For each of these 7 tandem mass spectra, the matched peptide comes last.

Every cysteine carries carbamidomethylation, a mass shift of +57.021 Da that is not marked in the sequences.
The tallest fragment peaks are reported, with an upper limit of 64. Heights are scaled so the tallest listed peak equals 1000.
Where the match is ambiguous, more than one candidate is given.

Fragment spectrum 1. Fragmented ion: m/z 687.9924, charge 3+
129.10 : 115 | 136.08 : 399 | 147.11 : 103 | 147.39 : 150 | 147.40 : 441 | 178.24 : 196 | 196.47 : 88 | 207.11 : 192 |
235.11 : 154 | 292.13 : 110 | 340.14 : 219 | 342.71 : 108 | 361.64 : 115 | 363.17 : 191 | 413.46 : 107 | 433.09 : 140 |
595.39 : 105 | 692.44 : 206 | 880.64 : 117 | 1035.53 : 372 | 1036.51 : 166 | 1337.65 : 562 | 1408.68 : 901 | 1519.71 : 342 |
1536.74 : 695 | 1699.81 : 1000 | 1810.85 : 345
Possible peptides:
#1 YAQYQAGSFQESLREER (prob. 90%)
Formula: C89H132N26O31
Monoisotopic mass: 2060.9552 Da
Precursor error: +0.1 ppm
Intensity explained: 64%
Identified fragments: Imm-Y (136.08) | a2+ (207.11) | b2+ (235.11) | QY internal (292.13) | b3+ (363.17) | y11+ (1337.65) | y12+ (1408.68) | y13-NH3+ (1519.71) | y13+ (1536.74) | y14+ (1699.81) | y15-NH3+ (1810.85)

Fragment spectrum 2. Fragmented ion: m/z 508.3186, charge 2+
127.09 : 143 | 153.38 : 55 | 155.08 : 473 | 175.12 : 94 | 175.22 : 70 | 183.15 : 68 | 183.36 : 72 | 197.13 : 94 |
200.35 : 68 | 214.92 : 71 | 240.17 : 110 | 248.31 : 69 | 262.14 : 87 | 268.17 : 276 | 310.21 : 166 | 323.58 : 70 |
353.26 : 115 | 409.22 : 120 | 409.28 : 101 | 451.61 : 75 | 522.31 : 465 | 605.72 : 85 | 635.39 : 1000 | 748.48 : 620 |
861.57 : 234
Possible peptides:
#1 GPLLLLYAR (prob. 99%)
Formula: C49H82N12O11
Monoisotopic mass: 1014.6226 Da
Precursor error: +0.0 ppm
Intensity explained: 74%
Species: Trichoplusia ni
Identified fragments: a2+ (127.09) | b2+ (155.08) | y1+ (175.12) | a3+ (240.17) | b3+ (268.17) | y3+ (409.22) | y4+ (522.31) | y5+ (635.39) | y6+ (748.48) | y7+ (861.57)

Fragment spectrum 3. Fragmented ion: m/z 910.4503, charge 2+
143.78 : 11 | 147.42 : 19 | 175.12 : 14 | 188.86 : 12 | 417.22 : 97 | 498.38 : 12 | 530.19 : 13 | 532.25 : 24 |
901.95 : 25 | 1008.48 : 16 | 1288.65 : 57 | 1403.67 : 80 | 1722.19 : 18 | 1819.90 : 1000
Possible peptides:
#1 AVIRENELTFDDGANR (prob. 90%)
Formula: C76H122N24O28
Monoisotopic mass: 1818.8860 Da
Precursor error: +0.0 ppm
Intensity explained: 92%
Identified fragments: y1+ (175.12) | y4+ (417.22) | y5+ (532.25) | y9+ (1008.48) | b11+ (1288.65) | b12+ (1403.67) | parent+ (1819.90)

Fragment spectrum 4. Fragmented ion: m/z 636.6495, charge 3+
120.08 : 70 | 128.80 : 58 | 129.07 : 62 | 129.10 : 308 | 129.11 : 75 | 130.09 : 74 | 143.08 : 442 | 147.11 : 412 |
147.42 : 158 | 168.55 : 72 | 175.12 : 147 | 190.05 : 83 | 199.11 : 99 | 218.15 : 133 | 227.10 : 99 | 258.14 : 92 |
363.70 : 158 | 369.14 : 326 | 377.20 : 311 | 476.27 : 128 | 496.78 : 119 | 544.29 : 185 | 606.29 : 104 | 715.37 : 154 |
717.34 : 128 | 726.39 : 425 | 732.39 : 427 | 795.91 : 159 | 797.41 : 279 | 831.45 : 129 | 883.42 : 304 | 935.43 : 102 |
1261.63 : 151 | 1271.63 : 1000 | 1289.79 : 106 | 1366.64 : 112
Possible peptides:
#1 AAGDFGKTEEAVQQVTEK (prob. 90%)
Formula: C81H130N22O31
Monoisotopic mass: 1906.9272 Da
Precursor error: -0.3 ppm
Intensity explained: 46%
Species: Trichoplusia ni
Identified fragments: Imm-F (120.08) | AG internal (129.07) | y1-H2O+ (129.10) | y1-NH3+ (130.09) | b2+ (143.08) | y1+ (147.11) | y2-H2O+ (258.14) | y3+ (377.20) | y4+ (476.27) | y6-NH3+ (715.37) | y6+ (732.39) | y14++ (797.41) | y7+ (831.45) | y16++ (883.42) | y11+ (1261.63)

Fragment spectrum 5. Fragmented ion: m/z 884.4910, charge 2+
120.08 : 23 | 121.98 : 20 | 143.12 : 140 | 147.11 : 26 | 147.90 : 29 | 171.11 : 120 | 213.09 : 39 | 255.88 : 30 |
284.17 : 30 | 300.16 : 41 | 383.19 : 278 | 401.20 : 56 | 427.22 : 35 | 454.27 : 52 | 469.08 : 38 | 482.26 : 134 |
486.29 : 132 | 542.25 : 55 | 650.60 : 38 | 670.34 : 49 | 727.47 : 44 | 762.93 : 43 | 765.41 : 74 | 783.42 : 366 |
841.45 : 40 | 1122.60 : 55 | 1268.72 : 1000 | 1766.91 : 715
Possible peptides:
#1 GIETVPTIDDKLPLEK (prob. 90%)
Formula: C79H134N18O27
Monoisotopic mass: 1766.9666 Da
Precursor error: +0.5 ppm
Intensity explained: 58%
Species: Trichoplusia ni
Identified fragments: a2+ (143.12) | y1+ (147.11) | b2+ (171.11) | b3+ (300.16) | b4-H2O+ (383.19) | b4+ (401.20) | ETVP internal (427.22) | DKLP internal (454.27) | b5-H2O+ (482.26) | y4+ (486.29) | PTIDD internal (542.25) | PTIDDK internal (670.34) | y6+ (727.47) | y11+ (1268.72)

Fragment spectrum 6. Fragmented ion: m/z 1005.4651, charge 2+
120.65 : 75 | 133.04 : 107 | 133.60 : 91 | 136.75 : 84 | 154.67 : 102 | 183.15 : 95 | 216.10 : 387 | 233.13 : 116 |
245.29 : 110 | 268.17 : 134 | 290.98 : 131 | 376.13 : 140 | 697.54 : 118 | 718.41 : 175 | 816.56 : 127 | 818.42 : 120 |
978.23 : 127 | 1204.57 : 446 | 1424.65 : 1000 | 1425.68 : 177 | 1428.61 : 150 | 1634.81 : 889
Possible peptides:
#1 SQCPIGYENQDEITVTR (prob. 90%)
Formula: C83H132N24O32S
Monoisotopic mass: 2008.9160 Da
Precursor error: -0.2 ppm
Intensity explained: 67%
Species: Trichoplusia ni
Identified fragments: Imm-C(cam) (133.04) | b2+ (216.10) | PIG internal (268.17) | b3+ (376.13) | y6+ (718.41) | y10+ (1204.57) | y12+ (1424.65) | y14+ (1634.81)

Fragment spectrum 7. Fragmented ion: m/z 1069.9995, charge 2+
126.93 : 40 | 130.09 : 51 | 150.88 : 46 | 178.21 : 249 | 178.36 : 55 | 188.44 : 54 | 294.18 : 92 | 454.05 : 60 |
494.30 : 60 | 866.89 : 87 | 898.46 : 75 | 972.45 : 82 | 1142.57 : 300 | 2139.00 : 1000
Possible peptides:
#1 GQCDRELIAVCNDNSLFK (prob. 90%)
Formula: C88H143N27O31S2
Monoisotopic mass: 2137.9885 Da
Precursor error: -1.9 ppm
Intensity explained: 74%
Identified fragments: y1-NH3+ (130.09) | y2+ (294.18) | y4+ (494.30) | b15++ (866.89) | b8+ (972.45) | b10+ (1142.57) | parent+ (2139.00)

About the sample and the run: Organisms in this study: Spodoptera frugiperda and Trichoplusia ni. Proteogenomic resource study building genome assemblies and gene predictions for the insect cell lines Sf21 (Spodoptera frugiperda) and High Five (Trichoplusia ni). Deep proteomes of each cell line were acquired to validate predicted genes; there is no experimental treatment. For digestion, trypsin was used. Fragment m/z values are singly charged equivalents where a charge could be assigned, and as recorded otherwise.